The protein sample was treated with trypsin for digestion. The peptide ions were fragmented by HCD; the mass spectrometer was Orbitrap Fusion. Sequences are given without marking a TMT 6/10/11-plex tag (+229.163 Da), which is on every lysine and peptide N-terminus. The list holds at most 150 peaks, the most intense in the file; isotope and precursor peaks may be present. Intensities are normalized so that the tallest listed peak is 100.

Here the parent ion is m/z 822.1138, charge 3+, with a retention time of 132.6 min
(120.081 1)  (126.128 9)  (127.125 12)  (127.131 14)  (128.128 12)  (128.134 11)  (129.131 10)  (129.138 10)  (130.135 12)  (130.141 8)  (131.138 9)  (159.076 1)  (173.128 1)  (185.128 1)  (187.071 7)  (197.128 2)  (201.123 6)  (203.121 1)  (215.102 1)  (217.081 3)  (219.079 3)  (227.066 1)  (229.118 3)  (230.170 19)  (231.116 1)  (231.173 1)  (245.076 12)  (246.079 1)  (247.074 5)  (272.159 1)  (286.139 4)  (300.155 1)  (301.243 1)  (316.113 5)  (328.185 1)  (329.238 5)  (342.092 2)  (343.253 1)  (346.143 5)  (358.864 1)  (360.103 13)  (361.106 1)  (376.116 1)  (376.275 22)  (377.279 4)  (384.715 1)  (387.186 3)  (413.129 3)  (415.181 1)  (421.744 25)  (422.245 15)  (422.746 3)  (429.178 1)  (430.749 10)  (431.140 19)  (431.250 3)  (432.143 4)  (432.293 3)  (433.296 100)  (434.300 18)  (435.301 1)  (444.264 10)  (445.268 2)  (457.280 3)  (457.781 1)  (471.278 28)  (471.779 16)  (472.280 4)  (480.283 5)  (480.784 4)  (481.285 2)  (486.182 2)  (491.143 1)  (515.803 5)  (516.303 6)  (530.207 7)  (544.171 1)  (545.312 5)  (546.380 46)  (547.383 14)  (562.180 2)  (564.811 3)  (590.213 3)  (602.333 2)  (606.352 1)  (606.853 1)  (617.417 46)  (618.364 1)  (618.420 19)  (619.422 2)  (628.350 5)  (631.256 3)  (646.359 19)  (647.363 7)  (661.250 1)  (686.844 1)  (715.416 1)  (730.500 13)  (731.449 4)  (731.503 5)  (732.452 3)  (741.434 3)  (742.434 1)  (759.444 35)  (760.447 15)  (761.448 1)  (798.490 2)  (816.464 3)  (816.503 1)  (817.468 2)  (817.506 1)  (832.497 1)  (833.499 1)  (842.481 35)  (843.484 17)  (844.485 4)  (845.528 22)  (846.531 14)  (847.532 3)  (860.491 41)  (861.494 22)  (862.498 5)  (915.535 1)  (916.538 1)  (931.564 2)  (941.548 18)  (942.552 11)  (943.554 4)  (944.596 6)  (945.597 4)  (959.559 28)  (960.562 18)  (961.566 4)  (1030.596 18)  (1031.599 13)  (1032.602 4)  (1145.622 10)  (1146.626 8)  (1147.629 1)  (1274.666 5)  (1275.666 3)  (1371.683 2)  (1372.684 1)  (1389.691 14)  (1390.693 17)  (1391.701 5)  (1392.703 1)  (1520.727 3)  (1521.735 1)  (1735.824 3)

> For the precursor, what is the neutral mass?
Mass (neutral) 2463.320 Da, computed as (m/z − 1.00728) × 3.

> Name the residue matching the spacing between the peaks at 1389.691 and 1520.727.
The spacing comes out at 131.036. That corresponds to methionine (M), residue mass 131.040.

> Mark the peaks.
376.275 y1 +K, 433.296 y2 +G, 546.380 y3 +L, 617.417 y4 +A, 730.500 y5 +I, 845.528 y6 +D, 944.596 y7 +V, 329.238 b1 +V, 444.264 b2 +D, 545.312 b3 +T, 646.359 b4 +T, 759.444 b5 +L, 860.491 b6 +T, 959.559 b7 +V, 1030.596 b8 +A, 1145.622 b9 +D, 1274.666 b10 +E, 1389.691 b11 +D, 1520.727 b12 +M, 628.350 b4-18, 741.434 b5-18, 842.481 b6-18, 941.548 b7-18, 1371.683 b11-18, 301.243 a1, 618.364 a4, 731.449 a5, 832.497 a6, 931.564 a7, 159.076 int. AD-28, 173.128 int. TV-28, 185.128 int. IA, 187.071 int. AD, 201.123 int. TV, 203.121 int. MV-28, 215.102 int. VD, 217.081 int. DT, 219.079 int. DM-28, 227.066 int. DE-18, 229.118 int. DI, 231.116 int. MV, 245.076 int. DE, 247.074 int. DM, 272.159 int. TVA, 286.139 int. VAD, 300.155 int. DIA, 316.113 int. ADE, 328.185 int. VDI, 342.092 int. DED-18, 346.143 int. DMV, 360.103 int. DED, 376.116 int. EDM, 387.186 int. TVAD, 415.181 int. VADE, 431.140 int. ADED, 491.143 int. DEDM, 230.170 whole tag, 126.128 tag reporter, 127.125 tag reporter, 127.131 tag reporter, 128.128 tag reporter, 128.134 tag reporter, 129.131 tag reporter, 129.138 tag reporter, 130.135 tag reporter, 130.141 tag reporter, 131.138 tag reporter, 231.173 whole tag M+1, 246.079 int. DE M+1, 361.106 int. DED M+1, 377.279 y1 M+1, 432.143 int. ADED M+1, 434.300 y2 M+1, 435.301 y2 M+2, 445.268 b2 M+1, 547.383 y3 M+1, 618.420 y4 M+1, 619.422 y4 M+2, 647.363 b4 M+1, 731.503 y5 M+1, 732.452 a5 M+1, 742.434 b5-18 M+1, 760.447 b5 M+1, 761.448 b5 M+2, 833.499 a6 M+1, 843.484 b6-18 M+1, 844.485 b6-18 M+2, 846.531 y6 M+1, 847.532 y6 M+2, 861.494 b6 M+1, 862.498 b6 M+2, 942.552 b7-18 M+1, 943.554 b7-18 M+2, 945.597 y7 M+1, 960.562 b7 M+1, 961.566 b7 M+2, 1031.599 b8 M+1, 1032.602 b8 M+2, 1146.626 b9 M+1, 1147.629 b9 M+2, 1275.666 b10 M+1, 1372.684 b11-18 M+1, 1390.693 b11 M+1, 1391.701 b11 M+2, 1392.703 b11 M+3, 1521.735 b12 M+1

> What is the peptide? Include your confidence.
{"VDTTLTVADEDMVDIALGK": "99%"}

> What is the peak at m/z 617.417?
At m/z 617.417: y4, corresponding to the last 4 residues (ALGK), charge 1+.

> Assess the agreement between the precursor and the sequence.
Compared with the calculated m/z (822.1134), the error amounts to +0.5 ppm.